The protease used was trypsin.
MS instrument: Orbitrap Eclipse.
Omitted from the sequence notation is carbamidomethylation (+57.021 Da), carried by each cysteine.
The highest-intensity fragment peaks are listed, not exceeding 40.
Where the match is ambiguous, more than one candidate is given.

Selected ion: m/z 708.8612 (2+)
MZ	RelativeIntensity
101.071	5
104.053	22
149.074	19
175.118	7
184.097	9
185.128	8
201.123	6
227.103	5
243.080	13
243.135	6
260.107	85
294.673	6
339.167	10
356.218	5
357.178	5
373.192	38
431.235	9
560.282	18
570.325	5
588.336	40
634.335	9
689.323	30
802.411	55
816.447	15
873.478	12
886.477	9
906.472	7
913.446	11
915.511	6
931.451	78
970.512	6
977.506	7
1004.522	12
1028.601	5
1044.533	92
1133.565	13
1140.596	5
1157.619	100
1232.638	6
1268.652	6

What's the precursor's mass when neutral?
1415.708 Da. Working: subtract the proton mass 1.00728 from the m/z, then multiply by 2.

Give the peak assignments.
175.12 = y1 +R; 431.24 = y3 +QQ; 560.28 = y4 +E; 689.32 = y5 +E; 802.41 = y6 +L; 931.45 = y7 +E; 1044.53 = y8 +L; 1157.62 = y9 +L; 260.11 = b2 +MQ; 373.19 = b3 +L; 913.45 = y7-H2O; 1140.60 = y9-NH3; 1268.65 = y10-NH3; 634.34 = y10-H2O++; 243.08 = b2-NH3; 243.14 = internal LE; 356.22 = internal LLE; 101.07 = immonium Q; 104.05 = immonium M

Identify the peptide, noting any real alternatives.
{"MQLLELEEQQR": 0.99}